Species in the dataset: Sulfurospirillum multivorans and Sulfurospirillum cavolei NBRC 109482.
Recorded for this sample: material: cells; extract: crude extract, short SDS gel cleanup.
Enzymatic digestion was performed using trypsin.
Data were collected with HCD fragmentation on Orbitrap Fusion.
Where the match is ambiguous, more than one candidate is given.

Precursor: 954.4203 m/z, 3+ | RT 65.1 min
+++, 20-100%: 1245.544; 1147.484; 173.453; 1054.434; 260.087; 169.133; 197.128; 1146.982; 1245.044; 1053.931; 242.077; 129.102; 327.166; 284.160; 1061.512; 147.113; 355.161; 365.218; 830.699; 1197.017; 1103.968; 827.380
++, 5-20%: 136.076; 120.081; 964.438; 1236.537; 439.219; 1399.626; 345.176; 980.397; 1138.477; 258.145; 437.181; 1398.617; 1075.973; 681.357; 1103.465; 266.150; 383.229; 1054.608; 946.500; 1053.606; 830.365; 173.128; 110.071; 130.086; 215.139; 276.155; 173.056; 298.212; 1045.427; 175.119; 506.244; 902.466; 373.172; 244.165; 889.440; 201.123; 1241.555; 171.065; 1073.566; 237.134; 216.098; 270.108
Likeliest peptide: GDSLPVSVFN(-nh3)GYEDGTFEHGTTEYEK
Match probability: 70%
Other possibilities: other [30%]
Neutral mass: 2860.239 Da
Labelled peaks: 110.071 (imm H), 120.081 (imm F), 129.102 (y1-H2O), 130.086 (y1-NH3), 136.076 (imm Y), 147.113 (y1), 169.133 (int PV-CO), 173.056 (b2), 173.128 (int SL-CO), 197.128 (int PV), 201.123 (int SL), 242.077 (b3-H2O), 258.145 (y2-H2O), 260.087 (b3), 266.150 (int PVS-H2O), 276.155 (y2), 284.160 (int PVS), 345.176 (a4), 355.161 (b4-H2O), 373.172 (b4), 383.229 (int PVSV), 439.219 (y3), 827.380 (y7), 902.466 (b9), 964.438 (y8), 980.397 (y17^2), 1045.427 (y18-NH3^2), 1053.931 (y18^2), 1054.434 (y18^2 isotope), 1103.465 (y19^2), 1103.968 (y19^2 isotope), 1146.982 (y20^2), 1147.484 (y20^2 isotope), 1236.537 (y22-NH3^2), 1245.044 (y22^2), 1245.544 (y22^2 isotope), 1398.617 (y12), 1399.626 (y12 isotope)